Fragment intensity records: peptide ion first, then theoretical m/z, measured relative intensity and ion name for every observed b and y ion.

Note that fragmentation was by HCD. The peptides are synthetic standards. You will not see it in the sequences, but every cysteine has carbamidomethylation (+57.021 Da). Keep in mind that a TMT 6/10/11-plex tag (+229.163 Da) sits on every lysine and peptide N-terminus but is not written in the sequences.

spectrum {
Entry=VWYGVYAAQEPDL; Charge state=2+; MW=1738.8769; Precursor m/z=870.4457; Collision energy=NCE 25
     Ion m/z       I(rel)   Annotation
     344.182          999           y3
    1396.710          559          b10
     834.471          220           b5
    1068.572          200           b7
     997.534          180           b6
    1139.609          180           b8
    1267.667          160           b9
     247.129          110           y2
     473.224          100           y4
     678.381           40           b3
     735.403           40           b4
     329.239           30           b1
     515.318           30           b2
     601.283           30           y5
}

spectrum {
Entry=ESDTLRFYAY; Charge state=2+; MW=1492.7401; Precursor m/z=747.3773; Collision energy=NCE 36
     Ion m/z       I(rel)   Annotation
     561.272          999           b3
     933.483          759           y7
     662.319          719           b4
     466.256          589         b6²⁺
    1135.542          330           y9
     359.213          300           b1
     775.404          290           b5
     621.322          270         b8²⁺
     656.840          220         b9²⁺
     182.081          170           y1
     253.118          160           y2
     539.790          120         b7²⁺
     832.435          100           y6
     446.245           90           b2
     719.351           80           y5
    1048.510           70           y8
     416.182           20           y3
     931.505           10           b6
    1241.636           10           b8
}

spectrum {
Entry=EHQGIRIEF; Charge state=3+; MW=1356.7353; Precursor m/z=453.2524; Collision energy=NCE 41
     Ion m/z       I(rel)   Annotation
     359.213          999           b1
     496.272          370           b2
     734.420          250           y6
     166.086          150           y1
     341.180           90         b4²⁺
     248.639           80         b2²⁺
     312.669           60         b3²⁺
     475.772           60         b6²⁺
     681.352           60           b4
     862.478           60           y7
     564.314           50           y4
     677.398           40           y5
     397.722           30         b5²⁺
     624.330           30           b3
     794.436           30           b5
}

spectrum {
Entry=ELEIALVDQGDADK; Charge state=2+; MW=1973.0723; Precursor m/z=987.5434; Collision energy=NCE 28
     Ion m/z       I(rel)   Annotation
     376.276          999           y1
     562.340          669           y3
     977.474          599           y7
    1112.640          569           b8
     714.424          549           b4
     785.461          549           b5
     862.447          539           y6
     601.339          519           b3
     898.545          500           b6
     997.613          500           b7
    1076.542          390           y8
    1260.663          360          y10
     359.213          280           b1
    1412.747          270          b11
    1189.626          260           y9
     472.297          200           b2
     734.388          200           y5
    1373.747          190          y11
    1598.811          180          b13
     491.303          100           y2
    1240.699          100           b9
    1502.790          100          y12
     677.367           50           y4
    1615.874           50          y13
    1297.720           40          b10
}

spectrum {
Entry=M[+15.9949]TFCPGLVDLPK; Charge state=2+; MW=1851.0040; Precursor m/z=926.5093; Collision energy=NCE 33
     Ion m/z       I(rel)   Annotation
     473.328          999           y2
     586.413          669           y3
     376.276          200           y1
    1067.666          200           y8
     785.352          150           b4
     701.440          140           y4
     377.206          110           b1
     800.508           90           y5
    1266.606           90           b9
     625.322           70           b3
     478.253           60           b2
    1227.697           40           y9
     939.427           30           b6
    1052.511           30           b7
    1374.765           30          y10
    1379.690           30          b10
     534.337           20         y8²⁺
     913.592           20           y6
     970.613           20           y7
    1151.579           20           b8
    1475.813           20          y11
     614.352           10         y9²⁺
}

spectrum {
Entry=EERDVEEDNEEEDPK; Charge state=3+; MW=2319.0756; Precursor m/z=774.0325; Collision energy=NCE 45
     Ion m/z       I(rel)   Annotation
     473.328          999           y2
     376.276          290           y1
     616.286          240         b8²⁺
     380.195          200         b4²⁺
     359.213          110           b1
     488.255           80           b2
     494.251           80         b6²⁺
     673.307           80         b9²⁺
     558.772           70         b7²⁺
     322.682           60         b3²⁺
     759.383           60           b4
    1231.564           50           b8
     237.168           40         y2²⁺
     737.828           40        b10²⁺
     545.267           30         y7²⁺
     644.357           30           b3
     802.350           30        b11²⁺
     987.494           30           b6
     429.730           20         b5²⁺
     588.355           20           y3
    1116.537           20           b7
    1345.607           20           b9
}

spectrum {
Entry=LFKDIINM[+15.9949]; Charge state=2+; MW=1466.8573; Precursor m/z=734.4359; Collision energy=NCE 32
     Ion m/z       I(rel)   Annotation
     481.807          999         b4²⁺
     594.891          759         b6²⁺
     651.913          659         b7²⁺
     538.349          519         b5²⁺
     343.254          130           b1
     280.096          110           y2
     962.608          110           b4
    1075.692          110           b5
    1188.776          110           b6
     166.053           70           y1
    1125.618           70           y7
     490.323           60           b2
     847.581           30           b3
    1302.819           30           b7
     393.180           20           y3
     978.549           20           y6
     506.264           10           y4
}